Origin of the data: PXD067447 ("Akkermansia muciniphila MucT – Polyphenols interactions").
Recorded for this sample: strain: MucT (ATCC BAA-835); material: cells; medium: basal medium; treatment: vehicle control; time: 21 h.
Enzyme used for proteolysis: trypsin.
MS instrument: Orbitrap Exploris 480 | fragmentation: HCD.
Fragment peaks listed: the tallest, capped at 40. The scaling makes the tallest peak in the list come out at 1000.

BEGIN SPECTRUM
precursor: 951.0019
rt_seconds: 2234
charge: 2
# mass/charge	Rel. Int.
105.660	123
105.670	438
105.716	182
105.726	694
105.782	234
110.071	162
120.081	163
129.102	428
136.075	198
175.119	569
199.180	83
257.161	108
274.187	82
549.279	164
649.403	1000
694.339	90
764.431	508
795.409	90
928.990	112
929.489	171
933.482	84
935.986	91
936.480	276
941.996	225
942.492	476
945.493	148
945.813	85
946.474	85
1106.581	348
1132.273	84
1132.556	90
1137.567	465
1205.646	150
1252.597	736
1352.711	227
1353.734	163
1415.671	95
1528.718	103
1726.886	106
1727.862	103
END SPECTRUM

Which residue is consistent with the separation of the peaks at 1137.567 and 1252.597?
Peak-to-peak difference 115.030; matches aspartate (D), residue mass 115.027.

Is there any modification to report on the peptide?
No modification to report.

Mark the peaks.
175.119 y1, 274.187 y2, 649.403 y5, 764.431 y6, 936.480 y8, 1106.581 y10, 1205.646 y11, 1352.711 y12, 549.279 b5, 795.409 b7, 1137.567 b11, 1252.597 b12, 1415.671 b13, 1726.886 b16, 257.161 y2-NH3, 941.996 p-H2O²⁺, 942.492 p-NH3²⁺, 120.081 immonium F, 136.075 immonium Y

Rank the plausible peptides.
SGTFRFVGLGDDYLVVR
ID confidence: 0.99
Other possibilities: none

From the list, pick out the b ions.
b5, b7, b11, b12, b13 and b16.

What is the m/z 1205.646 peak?
Assignment for m/z 1205.646: y11, i.e. the last 11 residues (VGLGDDYLVVR), charge 1+.

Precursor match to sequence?
Referenced to the computed m/z of 950.9994, the error is +2.6 ppm.